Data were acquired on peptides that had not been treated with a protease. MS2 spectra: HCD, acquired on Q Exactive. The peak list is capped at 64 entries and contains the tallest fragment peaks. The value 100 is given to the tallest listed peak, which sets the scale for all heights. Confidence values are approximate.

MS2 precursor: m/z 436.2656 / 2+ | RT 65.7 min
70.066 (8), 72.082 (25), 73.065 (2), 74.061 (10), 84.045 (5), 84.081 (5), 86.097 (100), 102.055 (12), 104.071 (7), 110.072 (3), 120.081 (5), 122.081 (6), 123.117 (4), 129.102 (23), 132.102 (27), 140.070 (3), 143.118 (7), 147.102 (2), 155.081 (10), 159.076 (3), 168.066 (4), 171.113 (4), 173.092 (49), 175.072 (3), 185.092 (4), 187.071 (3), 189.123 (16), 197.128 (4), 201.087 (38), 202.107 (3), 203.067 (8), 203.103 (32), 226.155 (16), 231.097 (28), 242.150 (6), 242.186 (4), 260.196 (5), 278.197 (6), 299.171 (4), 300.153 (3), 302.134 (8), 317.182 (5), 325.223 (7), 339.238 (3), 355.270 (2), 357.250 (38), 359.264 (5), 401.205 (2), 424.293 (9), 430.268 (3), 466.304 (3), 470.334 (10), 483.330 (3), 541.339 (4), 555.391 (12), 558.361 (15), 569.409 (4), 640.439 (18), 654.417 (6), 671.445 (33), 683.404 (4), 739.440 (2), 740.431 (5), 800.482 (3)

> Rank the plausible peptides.
#1 AEIKIQGL: secure

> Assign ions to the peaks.
132.102	y1+
189.123	y2+
317.182	y3+
430.268	y4+
558.361	y5+
671.445	y6+
800.482	y7+
201.087	b2+
683.404	b6+
740.431	b7+
171.113	y2-H2O+
299.171	y3-H2O+
300.153	y3-NH3+
541.339	y5-NH3+
654.417	y6-NH3+
173.092	a2+
242.150	int. IQ
242.186	int. IK
355.270	int. IKI
483.330	int. IKIQ
84.045	imm E-H2O
84.081	imm K-NH3
86.097	imm L/I
102.055	imm E

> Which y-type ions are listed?
y1, y2, y3, y4, y5, y6 and y7.

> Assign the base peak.
Ion imm L/I is the peak at m/z 86.097: the immonium ion of leucine or isoleucine.

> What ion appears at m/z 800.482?
The ion y7+ gives the peak at m/z 800.482; it corresponds to the last 7 residues (EIKIQGL), charge 1+.